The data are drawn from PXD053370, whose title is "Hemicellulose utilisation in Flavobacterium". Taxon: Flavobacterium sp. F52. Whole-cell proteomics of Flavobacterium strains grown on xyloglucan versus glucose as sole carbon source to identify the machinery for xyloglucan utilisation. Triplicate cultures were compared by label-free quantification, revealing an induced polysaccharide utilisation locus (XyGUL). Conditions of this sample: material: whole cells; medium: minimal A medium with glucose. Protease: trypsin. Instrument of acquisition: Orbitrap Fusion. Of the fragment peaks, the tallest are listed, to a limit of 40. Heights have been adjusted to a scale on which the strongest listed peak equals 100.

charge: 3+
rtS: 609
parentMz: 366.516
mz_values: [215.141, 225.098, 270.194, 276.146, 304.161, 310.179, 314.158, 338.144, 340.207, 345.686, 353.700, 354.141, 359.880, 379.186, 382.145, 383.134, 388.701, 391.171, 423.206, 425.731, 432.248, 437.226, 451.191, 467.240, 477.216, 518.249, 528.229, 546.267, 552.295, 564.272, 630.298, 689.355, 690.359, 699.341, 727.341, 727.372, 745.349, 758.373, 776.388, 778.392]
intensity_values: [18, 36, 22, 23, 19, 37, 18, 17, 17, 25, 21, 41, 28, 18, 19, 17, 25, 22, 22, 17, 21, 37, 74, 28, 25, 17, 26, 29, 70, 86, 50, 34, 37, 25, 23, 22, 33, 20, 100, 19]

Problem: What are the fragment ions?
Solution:
b2	225.10
y2	310.18
b6(2+)	338.14
internal SHE	354.14
y6(2+)	388.70
b4-H2O	391.17
y7(2+)	437.23
internal PSHE	451.19
b5-H2O	528.23
y4	552.30
internal PSHEL	564.27
y5	689.36
internal PSHELY	727.34
y6-H2O	758.37
y6	776.39

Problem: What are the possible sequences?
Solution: SHPSHELYK
How sure: almost certain
Alternatives: none

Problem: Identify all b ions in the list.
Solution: b2 and b6.

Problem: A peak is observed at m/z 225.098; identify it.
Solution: You are looking at b2 at m/z 225.098, which corresponds to the first 2 residues (SH), charge 1+.

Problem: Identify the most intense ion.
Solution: Identity of m/z 776.388: y6 - the last 6 residues (SHELYK), charge 1+.

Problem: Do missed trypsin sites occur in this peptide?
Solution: None were missed.